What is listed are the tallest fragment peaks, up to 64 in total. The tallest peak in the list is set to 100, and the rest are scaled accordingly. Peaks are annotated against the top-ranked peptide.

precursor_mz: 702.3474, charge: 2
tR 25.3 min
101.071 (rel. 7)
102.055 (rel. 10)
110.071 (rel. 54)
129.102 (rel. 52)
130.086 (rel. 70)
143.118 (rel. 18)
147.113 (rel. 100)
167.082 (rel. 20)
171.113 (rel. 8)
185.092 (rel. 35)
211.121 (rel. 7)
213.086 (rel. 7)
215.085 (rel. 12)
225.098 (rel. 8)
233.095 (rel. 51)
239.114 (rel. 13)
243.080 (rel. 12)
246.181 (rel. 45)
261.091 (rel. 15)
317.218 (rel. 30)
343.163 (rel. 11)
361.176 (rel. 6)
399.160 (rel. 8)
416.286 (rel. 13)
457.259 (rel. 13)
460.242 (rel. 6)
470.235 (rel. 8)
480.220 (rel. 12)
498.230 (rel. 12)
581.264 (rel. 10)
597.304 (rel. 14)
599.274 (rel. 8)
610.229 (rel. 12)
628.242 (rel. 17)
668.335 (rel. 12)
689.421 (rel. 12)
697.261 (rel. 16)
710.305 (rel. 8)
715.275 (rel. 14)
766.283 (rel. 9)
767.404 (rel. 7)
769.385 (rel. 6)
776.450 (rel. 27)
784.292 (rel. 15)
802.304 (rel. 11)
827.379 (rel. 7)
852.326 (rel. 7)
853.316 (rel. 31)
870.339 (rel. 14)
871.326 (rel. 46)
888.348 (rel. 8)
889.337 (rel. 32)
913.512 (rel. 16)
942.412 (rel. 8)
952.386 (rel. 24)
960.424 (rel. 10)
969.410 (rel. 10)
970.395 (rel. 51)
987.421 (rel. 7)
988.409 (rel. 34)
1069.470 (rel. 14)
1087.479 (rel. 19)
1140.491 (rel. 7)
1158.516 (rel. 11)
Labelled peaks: 147.113 y1; 246.181 y2; 317.218 y3; 416.286 y4; 689.421 y7; 776.450 y8; 913.512 y9; 457.259 y9^2+; 261.091 b2; 628.242 b5; 715.275 b6; 802.304 b7; 889.337 b8; 988.409 b9; 1087.479 b10; 1158.516 b11; 129.102 y1-18; 130.086 y1-17; 243.080 b2-18; 610.229 b5-18; 697.261 b6-18; 784.292 b7-18; 871.326 b8-18; 970.395 b9-18; 1069.470 b10-18; 1140.491 b11-18; 102.055 a1; 233.095 a2; 143.118 int(VA-28); 171.113 int(VA); 211.121 int(TH-28); 225.098 int(HS); 239.114 int(TH); 361.176 int(SSSV); 399.160 int(HSSS); 110.071 imm H
Likeliest peptide: EMQ[+0.9840]THSSSVVAVK, probability 98%
PTMs: deamidation on Q3; Elemental formula: C58H98N16O22S; Calculated mass: 1402.6762 Da; Intensity explained: 73%; Bonds covered: 10 of 12; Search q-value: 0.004; Neutral mass: 1402.680 Da

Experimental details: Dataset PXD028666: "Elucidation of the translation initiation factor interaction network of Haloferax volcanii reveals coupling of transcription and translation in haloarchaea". The sample was taken from Haloferax volcanii. The sample: material: cytoplasmic extract, nickel affinity eluate; extract: His6-tag co-affinity isolation, tryptic digest. Peptides were generated by digestion with trypsin. The fragmentation method was HCD, and the measurements were made on LTQ Orbitrap Velos.